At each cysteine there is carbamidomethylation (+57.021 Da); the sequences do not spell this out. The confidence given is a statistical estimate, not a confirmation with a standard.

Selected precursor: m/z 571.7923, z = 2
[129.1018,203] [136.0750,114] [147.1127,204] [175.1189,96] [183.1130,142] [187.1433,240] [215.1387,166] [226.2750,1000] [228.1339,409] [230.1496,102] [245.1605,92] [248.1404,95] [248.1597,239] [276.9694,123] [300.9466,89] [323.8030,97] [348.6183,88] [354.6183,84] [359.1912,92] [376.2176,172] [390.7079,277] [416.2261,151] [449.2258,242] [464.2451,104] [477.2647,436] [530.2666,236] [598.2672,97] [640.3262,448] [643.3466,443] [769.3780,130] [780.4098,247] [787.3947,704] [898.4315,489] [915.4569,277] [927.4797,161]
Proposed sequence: AGVQFYTQTK 0.90
Backbone bonds with an ion: 7 of 9
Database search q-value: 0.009
Protein's organism: Chlamydomonas reinhardtii
Measured neutral mass: 1141.570 Da
What each peak is:
* 787.3947 = y6
* 898.4315 = y7-17
* 640.3262 = y5
* 477.2647 = y4
* 228.1339 = b3
* 915.4569 = y7
* 449.2258 = y7-18^2
* 248.1597 = y2
* 147.1127 = y1
* 129.1018 = y1-18
* 376.2176 = y3
* 769.3780 = y6-18
* 136.0750 = imm Y
* 230.1496 = y2-18
* 359.1912 = y3-17

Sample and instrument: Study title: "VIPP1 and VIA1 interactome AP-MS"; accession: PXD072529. The study's record names Synechocystis sp. PCC 6803 and Chlamydomonas reinhardtii. Conditions of this sample: extract: co-immunoprecipitation eluate, in-gel trypsin digest. Proteins were digested with trypsin. Fragmented by HCD.